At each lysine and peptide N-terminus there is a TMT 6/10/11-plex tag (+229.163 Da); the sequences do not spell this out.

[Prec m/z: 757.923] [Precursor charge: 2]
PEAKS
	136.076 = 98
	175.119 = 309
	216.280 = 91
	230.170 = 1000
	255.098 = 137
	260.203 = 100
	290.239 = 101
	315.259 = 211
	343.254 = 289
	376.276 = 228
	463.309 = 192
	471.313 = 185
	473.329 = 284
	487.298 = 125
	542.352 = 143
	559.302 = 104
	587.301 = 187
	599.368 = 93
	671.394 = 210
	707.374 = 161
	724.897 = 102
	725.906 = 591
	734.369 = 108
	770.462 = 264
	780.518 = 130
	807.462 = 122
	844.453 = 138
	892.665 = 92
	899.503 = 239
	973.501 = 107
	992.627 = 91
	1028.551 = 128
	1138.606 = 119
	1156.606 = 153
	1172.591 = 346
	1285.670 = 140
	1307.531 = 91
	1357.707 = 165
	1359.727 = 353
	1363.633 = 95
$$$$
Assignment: IQAEVEEQLAR, 99%
Source protein: Unconventional myosin-VI (MYO6, A0A8C0MV85) | Protein positions: 981-991 | Precursor neutral mass: 1513.831 Da | Order not fixed by the main ion series: L9-A10
Labelled peaks: 175.119: y1 | 230.170: intact tag | 315.259: a1 | 343.254: b1 | 471.313: b2 | 487.298: y4 | 542.352: b3 | 671.394: b4 | 770.462: b5 | 844.453: y7 | 899.503: b6 | 973.501: y8 | 1028.551: b7 | 1156.606: b8 | 1172.591: y10

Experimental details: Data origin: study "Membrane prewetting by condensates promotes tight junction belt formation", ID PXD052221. Sample: Canis lupus familiaris. The sample: strain: MDCK-II. The peptides come from proteins digested with trypsin. Measured on Orbitrap Fusion Lumos.